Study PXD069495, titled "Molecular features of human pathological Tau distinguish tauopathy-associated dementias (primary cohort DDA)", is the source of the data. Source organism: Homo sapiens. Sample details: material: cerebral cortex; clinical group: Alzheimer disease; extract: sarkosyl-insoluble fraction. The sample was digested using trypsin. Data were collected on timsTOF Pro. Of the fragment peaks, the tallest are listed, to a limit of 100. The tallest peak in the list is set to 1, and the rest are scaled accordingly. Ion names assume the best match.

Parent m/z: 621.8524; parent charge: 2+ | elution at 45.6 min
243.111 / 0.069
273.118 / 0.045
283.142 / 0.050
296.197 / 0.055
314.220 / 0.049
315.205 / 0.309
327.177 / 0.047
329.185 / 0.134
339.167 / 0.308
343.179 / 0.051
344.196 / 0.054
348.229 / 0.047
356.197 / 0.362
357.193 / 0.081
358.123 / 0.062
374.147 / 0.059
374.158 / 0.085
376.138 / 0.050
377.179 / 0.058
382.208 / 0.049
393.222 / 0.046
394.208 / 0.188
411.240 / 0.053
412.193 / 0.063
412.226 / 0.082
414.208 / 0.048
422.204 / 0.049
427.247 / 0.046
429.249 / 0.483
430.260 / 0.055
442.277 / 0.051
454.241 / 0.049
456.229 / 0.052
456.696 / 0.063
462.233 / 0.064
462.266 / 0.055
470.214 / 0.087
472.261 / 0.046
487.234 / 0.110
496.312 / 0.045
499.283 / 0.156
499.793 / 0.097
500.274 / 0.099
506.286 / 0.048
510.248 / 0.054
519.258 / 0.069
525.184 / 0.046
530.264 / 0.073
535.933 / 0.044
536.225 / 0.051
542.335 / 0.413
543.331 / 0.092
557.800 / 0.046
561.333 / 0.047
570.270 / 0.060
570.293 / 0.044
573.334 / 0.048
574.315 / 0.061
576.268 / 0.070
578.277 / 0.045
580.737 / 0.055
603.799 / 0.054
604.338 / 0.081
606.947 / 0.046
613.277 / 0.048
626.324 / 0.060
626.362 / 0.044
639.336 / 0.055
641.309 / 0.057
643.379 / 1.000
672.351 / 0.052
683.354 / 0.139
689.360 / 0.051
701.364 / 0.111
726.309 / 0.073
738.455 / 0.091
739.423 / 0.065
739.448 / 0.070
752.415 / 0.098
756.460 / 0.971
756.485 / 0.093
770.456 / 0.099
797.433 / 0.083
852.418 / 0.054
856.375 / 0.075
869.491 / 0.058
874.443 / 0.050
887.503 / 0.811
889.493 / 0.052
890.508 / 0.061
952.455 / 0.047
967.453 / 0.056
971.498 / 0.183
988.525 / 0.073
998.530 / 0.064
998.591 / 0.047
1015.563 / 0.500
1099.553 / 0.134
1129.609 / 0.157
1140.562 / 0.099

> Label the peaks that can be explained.
- y3+ +PAK, 315.205
- y4+ +N, 429.249
- y5+ +I, 542.335
- y6+ +T, 643.379
- y7+ +L, 756.460
- y8+ +M, 887.503
- y9+ +Q, 1015.563
- y10+ +N, 1129.609
- b3+ +INQ, 356.197
- b4+ +M, 487.234
- b6+ +LT, 701.364
- y4-NH3+, 412.226
- y6-NH3+, 626.362
- y7-H2O+, 738.455
- y7-NH3+, 739.423
- y8-H2O+, 869.491
- y9-NH3+, 998.530
- y9-H2O++, 499.283
- b3-NH3+, 339.167
- b4-NH3+, 470.214
- b6-H2O+, 683.354
- b7-NH3+, 797.433
- internal NQ, 243.111
- internal NPA, 283.142
- internal TIN, 329.185

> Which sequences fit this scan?
INQMLTINPAK
Conf.: 99%

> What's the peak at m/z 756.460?
Ion y7+ is the peak at m/z 756.460: the last 7 residues (LTINPAK), charge 1+.

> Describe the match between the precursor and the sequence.
The deviation from the calculated m/z of 621.8474 is +8.1 ppm.

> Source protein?
Calcium/calmodulin-dependent protein kinase type II subunit beta (CAMK2B, Q13554), residues 249 to 259; it is shared, with other genes numbering 1.